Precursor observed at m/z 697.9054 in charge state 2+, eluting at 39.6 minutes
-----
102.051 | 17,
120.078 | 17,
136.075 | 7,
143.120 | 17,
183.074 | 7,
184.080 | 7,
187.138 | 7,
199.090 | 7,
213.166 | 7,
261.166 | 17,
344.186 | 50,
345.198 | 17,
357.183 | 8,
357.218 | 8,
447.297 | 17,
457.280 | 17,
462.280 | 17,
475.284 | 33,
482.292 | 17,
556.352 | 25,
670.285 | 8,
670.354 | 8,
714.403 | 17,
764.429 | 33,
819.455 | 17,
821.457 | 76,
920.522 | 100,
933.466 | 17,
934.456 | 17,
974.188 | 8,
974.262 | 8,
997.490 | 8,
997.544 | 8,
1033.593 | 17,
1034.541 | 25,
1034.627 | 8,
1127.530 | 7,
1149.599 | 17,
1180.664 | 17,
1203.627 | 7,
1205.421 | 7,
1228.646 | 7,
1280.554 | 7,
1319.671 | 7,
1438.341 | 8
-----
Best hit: LTFLVGFDTLLR
Probability: 90%
Close rivals: none
Modifications: none | Formula: C67H107N15O17 | Calculated monoisotopic mass: 1393.7969 Da | Error: -0.5 ppm | Share of listed intensity explained: 45% | Backbone bonds with an ion: 5 of 11 | Order not shown by the fragments: L1-T2, F7-R12
Annotated peaks: 764.429: y6, 821.457: y7, 920.522: y8, 1033.593: y9, 1180.664: y10, 475.284: b4, 457.280: b4-H2O, 556.352: b5-H2O, 447.297: a4, 120.078: imm F

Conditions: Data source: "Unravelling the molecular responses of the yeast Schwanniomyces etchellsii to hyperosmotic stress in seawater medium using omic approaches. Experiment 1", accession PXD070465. Sample details: organism: Schwanniomyces etchellsii; strain: CECT 11406; material: yeast cells. enzyme=trypsin. The instrument was TripleTOF 6600+.